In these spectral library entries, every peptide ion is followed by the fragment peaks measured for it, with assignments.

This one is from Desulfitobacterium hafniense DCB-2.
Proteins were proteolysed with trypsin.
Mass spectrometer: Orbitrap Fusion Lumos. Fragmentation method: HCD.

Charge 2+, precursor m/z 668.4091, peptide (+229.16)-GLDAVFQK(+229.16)
1) pico 515.31 intens. 999 <b3>
2) pico 230.17 intens. 663 <whole tag>
3) pico 586.34 intens. 505 <b4>
4) pico 685.41 intens. 387 <b5>
5) pico 651.41 intens. 343 <y3>
6) pico 376.28 intens. 299 <y1>
7) pico 1178.69 intens. 292
8) pico 821.52 intens. 232 <y5>
9) pico 287.19 intens. 214 <b1>
10) pico 1177.69 intens. 212
11) pico 504.34 intens. 208 <y2>
12) pico 372.28 intens. 159 <a2>
13) pico 832.48 intens. 155 <b6>
14) pico 657.42 intens. 151 <a5>
15) pico 400.28 intens. 132 <b2>
16) pico 1181.70 intens. 124
17) pico 1180.70 intens. 116
18) pico 750.48 intens. 97 <y4>
19) pico 960.54 intens. 89 <b7>
20) pico 936.54 intens. 78 <y6>
21) pico 188.16 intens. 73
22) pico 1106.65 intens. 69
23) pico 259.20 intens. 63 <a1>
24) pico 804.49 intens. 58 <y5-17>
25) pico 443.32 intens. 58
26) pico 978.55 intens. 56
27) pico 487.31 intens. 52 <a3>
28) pico 558.35 intens. 48 <a4>
29) pico 417.31 intens. 41
30) pico 1160.67 intens. 40
31) pico 176.16 intens. 39
32) pico 286.14 intens. 33 <internal-DAV>
33) pico 849.51 intens. 33
34) pico 186.15 intens. 32
35) pico 932.55 intens. 27 <a7>
36) pico 1049.63 intens. 27 <y7>
37) pico 659.90 intens. 27 <precursor-17^2>
38) pico 494.28 intens. 25
39) pico 120.08 intens. 25 <immonium F>
40) pico 659.41 intens. 24 <precursor-18^2>
41) pico 329.18 intens. 23
42) pico 173.15 intens. 23
43) pico 276.14 intens. 23 <internal-FQ>
44) pico 313.25 intens. 21
45) pico 1163.67 intens. 21
46) pico 493.28 intens. 20
47) pico 357.18 intens. 19
48) pico 300.16 intens. 18 <internal-LDA>
49) pico 486.33 intens. 18 <y2-18>
50) pico 418.29 intens. 17
51) pico 330.18 intens. 16
52) pico 175.16 intens. 16
53) pico 218.15 intens. 15
54) pico 497.29 intens. 13
55) pico 664.39 intens. 13
56) pico 229.12 intens. 13 <internal-LD>
57) pico 165.10 intens. 12
58) pico 229.17 intens. 12
59) pico 219.15 intens. 12
60) pico 514.30 intens. 11
61) pico 645.90 intens. 11
62) pico 592.35 intens. 11
63) pico 159.13 intens. 11
64) pico 515.33 intens. 11
Match probability: 0.99

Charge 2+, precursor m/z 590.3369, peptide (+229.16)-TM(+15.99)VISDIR
1) pico 288.20 intens. 999 <y2>
2) pico 828.47 intens. 419 <b6-64>
3) pico 175.12 intens. 254 <y1>
4) pico 558.34 intens. 185 <precursor-64^2>
5) pico 759.44 intens. 147
6) pico 230.17 intens. 133 <whole tag>
7) pico 513.33 intens. 123 <b3-64>
8) pico 958.54 intens. 100
9) pico 271.18 intens. 89 <y2-17>
10) pico 414.26 intens. 80 <b2-64>
11) pico 626.41 intens. 73 <b4-64>
12) pico 303.22 intens. 67 <a1>
13) pico 957.54 intens. 67
14) pico 331.22 intens. 67 <b1>
15) pico 892.47 intens. 61 <b6>
16) pico 459.32 intens. 54
17) pico 961.55 intens. 52
18) pico 960.55 intens. 45
19) pico 156.11 intens. 39
20) pico 158.09 intens. 39 <y1-17>
21) pico 810.46 intens. 38
22) pico 785.45 intens. 36 <y7-64>
23) pico 713.44 intens. 35 <b5-64>
24) pico 886.50 intens. 34
25) pico 485.33 intens. 33
26) pico 562.27 intens. 32
27) pico 577.32 intens. 31 <b3>
28) pico 558.29 intens. 31
29) pico 756.48 intens. 30
30) pico 247.20 intens. 29
31) pico 478.26 intens. 29 <b2>
32) pico 549.33 intens. 23 <a3>
33) pico 702.42 intens. 21 <y6>
34) pico 877.44 intens. 19
35) pico 253.17 intens. 19
36) pico 116.07 intens. 18
37) pico 386.26 intens. 18
38) pico 176.16 intens. 17
39) pico 598.42 intens. 17
40) pico 201.12 intens. 16 <internal-IS>
41) pico 178.26 intens. 16
42) pico 287.19 intens. 16
43) pico 188.16 intens. 15
44) pico 316.15 intens. 13 <internal-ISD>
45) pico 582.82 intens. 13
46) pico 545.27 intens. 13
47) pico 473.24 intens. 12 <y4-17>
48) pico 537.31 intens. 12
49) pico 270.19 intens. 12 <y2-18>
50) pico 173.15 intens. 11
51) pico 728.40 intens. 11
52) pico 115.09 intens. 11
53) pico 376.28 intens. 11
54) pico 784.44 intens. 11
55) pico 603.35 intens. 11 <y5>
56) pico 186.15 intens. 11
57) pico 157.11 intens. 11 <y1-18>
58) pico 940.52 intens. 10
Match probability: 0.99

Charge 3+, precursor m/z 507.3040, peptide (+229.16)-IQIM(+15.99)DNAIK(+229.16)
1) pico 376.28 intens. 999 <y1>
2) pico 178.25 intens. 947
3) pico 344.21 intens. 833
4) pico 471.32 intens. 767 <b2>
5) pico 230.17 intens. 764 <whole tag>
6) pico 120.08 intens. 577
7) pico 489.36 intens. 428 <y2>
8) pico 110.07 intens. 386
9) pico 584.40 intens. 345 <b3>
10) pico 643.35 intens. 319
11) pico 136.08 intens. 312
12) pico 500.27 intens. 310
13) pico 166.09 intens. 302
14) pico 343.26 intens. 285 <b1>
15) pico 642.35 intens. 278
16) pico 361.21 intens. 227
17) pico 749.41 intens. 202
18) pico 360.71 intens. 178
19) pico 706.40 intens. 176
20) pico 628.39 intens. 167
21) pico 748.40 intens. 157
22) pico 490.32 intens. 150
23) pico 175.12 intens. 141
24) pico 742.42 intens. 140
25) pico 486.78 intens. 138
26) pico 641.35 intens. 130
27) pico 247.20 intens. 128
28) pico 315.26 intens. 126 <a1>
29) pico 486.28 intens. 125
30) pico 442.27 intens. 124
31) pico 576.36 intens. 121
32) pico 345.20 intens. 120
33) pico 155.08 intens. 113
34) pico 476.27 intens. 112
35) pico 116.07 intens. 110
36) pico 556.82 intens. 110
37) pico 248.64 intens. 105
38) pico 704.34 intens. 100
39) pico 152.07 intens. 99
40) pico 801.47 intens. 98
41) pico 556.41 intens. 96 <a3>
42) pico 789.47 intens. 93 <y5>
43) pico 731.44 intens. 92 <b4>
44) pico 496.28 intens. 90
45) pico 230.08 intens. 89
46) pico 487.31 intens. 87
47) pico 659.36 intens. 87
48) pico 516.78 intens. 85
49) pico 290.15 intens. 85
50) pico 443.32 intens. 83 <a2>
51) pico 358.23 intens. 82
52) pico 102.06 intens. 82
53) pico 377.24 intens. 81
54) pico 433.30 intens. 79
55) pico 614.37 intens. 77
56) pico 201.12 intens. 77
57) pico 532.37 intens. 76
58) pico 157.13 intens. 76
59) pico 406.70 intens. 75
60) pico 360.28 intens. 74
61) pico 185.17 intens. 74
62) pico 484.28 intens. 74
63) pico 776.45 intens. 74
64) pico 505.32 intens. 74
Match probability: 0.98

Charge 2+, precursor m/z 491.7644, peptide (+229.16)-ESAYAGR
1) pico 459.77 intens. 999
2) pico 175.12 intens. 446 <y1>
3) pico 178.25 intens. 390
4) pico 428.25 intens. 240
5) pico 433.30 intens. 234
6) pico 230.17 intens. 218 <whole tag>
7) pico 110.07 intens. 210
8) pico 825.39 intens. 203
9) pico 680.35 intens. 178 <b4>
10) pico 158.09 intens. 163 <y1-17>
11) pico 631.34 intens. 150
12) pico 760.40 intens. 148
13) pico 517.28 intens. 141 <b3>
14) pico 459.27 intens. 136
15) pico 136.08 intens. 134 <immonium Y>
16) pico 416.75 intens. 130
17) pico 824.39 intens. 130
18) pico 116.07 intens. 110
19) pico 633.32 intens. 101
20) pico 630.33 intens. 94
21) pico 285.68 intens. 92
22) pico 484.26 intens. 85
23) pico 466.24 intens. 80 <y4>
24) pico 828.40 intens. 78
25) pico 624.31 intens. 75 <y6>
26) pico 822.41 intens. 69
27) pico 371.24 intens. 66
28) pico 410.25 intens. 65
29) pico 359.21 intens. 64 <b1>
30) pico 475.73 intens. 63
31) pico 215.11 intens. 60 <y2-17>
32) pico 112.09 intens. 60 <immonium R-17>
33) pico 476.28 intens. 60
34) pico 166.05 intens. 58
35) pico 460.25 intens. 55
36) pico 388.24 intens. 54
37) pico 827.40 intens. 53
38) pico 446.25 intens. 52 <b2>
39) pico 457.30 intens. 50
40) pico 569.33 intens. 47
41) pico 474.77 intens. 47
42) pico 751.38 intens. 45 <b5>
43) pico 173.09 intens. 45
44) pico 579.33 intens. 44
45) pico 489.29 intens. 44 <a3>
46) pico 303.18 intens. 43 <y3>
47) pico 175.11 intens. 43
48) pico 376.28 intens. 42
49) pico 453.38 intens. 41
50) pico 605.33 intens. 41
51) pico 188.16 intens. 38
52) pico 115.09 intens. 36
53) pico 358.23 intens. 36
54) pico 744.42 intens. 36
55) pico 146.08 intens. 36
56) pico 907.74 intens. 36
57) pico 575.18 intens. 36
58) pico 188.13 intens. 36
59) pico 365.95 intens. 36
60) pico 363.08 intens. 35
61) pico 472.45 intens. 35
62) pico 156.11 intens. 34
63) pico 133.04 intens. 34
64) pico 178.26 intens. 34
Match probability: 0.98